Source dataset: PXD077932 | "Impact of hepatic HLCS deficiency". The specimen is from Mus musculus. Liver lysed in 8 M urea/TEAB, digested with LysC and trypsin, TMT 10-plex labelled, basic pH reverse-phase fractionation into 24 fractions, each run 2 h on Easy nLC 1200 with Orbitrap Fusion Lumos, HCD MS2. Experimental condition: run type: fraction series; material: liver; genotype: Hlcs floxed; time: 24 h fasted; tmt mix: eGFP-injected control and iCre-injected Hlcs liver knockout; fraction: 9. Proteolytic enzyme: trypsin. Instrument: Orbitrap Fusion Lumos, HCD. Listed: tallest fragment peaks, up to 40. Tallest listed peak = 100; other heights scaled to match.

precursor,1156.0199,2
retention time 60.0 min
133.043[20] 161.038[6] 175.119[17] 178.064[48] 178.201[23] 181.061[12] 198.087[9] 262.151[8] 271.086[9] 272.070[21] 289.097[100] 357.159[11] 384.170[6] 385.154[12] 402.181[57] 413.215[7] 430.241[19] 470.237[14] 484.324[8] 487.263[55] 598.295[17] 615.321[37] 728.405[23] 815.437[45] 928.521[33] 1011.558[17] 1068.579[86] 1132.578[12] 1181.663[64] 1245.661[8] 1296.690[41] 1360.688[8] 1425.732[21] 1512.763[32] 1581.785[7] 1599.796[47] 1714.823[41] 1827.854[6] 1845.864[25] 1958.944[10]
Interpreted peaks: y1 = 175.12, y2 = 262.15, y4 = 430.24, y5 = 487.26, y6 = 615.32, y7 = 728.41, y8 = 815.44, y9 = 928.52, y11 = 1132.58, y12 = 1245.66, y13 = 1360.69, b2 = 289.10, b3 = 402.18, y4-NH3 = 413.22, y5-NH3 = 470.24, y6-NH3 = 598.30, y10-CH4SO = 1011.56, y11-CH4SO = 1068.58, y12-CH4SO = 1181.66, y13-CH4SO = 1296.69, y14-CH4SO = 1425.73, y15-CH4SO = 1512.76, y16-CH4SO = 1599.80, y17-CH4SO = 1714.82, y18-CH4SO = 1845.86, y19-CH4SO = 1958.94, b2-H2O = 271.09, b2-NH3 = 272.07, b3-H2O = 384.17, b3-NH3 = 385.15, a1 = 133.04
What it could be:
#1 C[Carbamidomethyl]QLMDSSEDLGM[Oxidation]LSIQGPASR	0.99
PTMs: carbamidomethylation on C1 and oxidation on M12
Theoretical neutral mass: 2310.0290 Da
Precursor mass error: -1.6 ppm
Matched intensity: 87%
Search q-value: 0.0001
Protein: Sarcosine dehydrogenase, mitochondrial (Sardh, Q99LB7)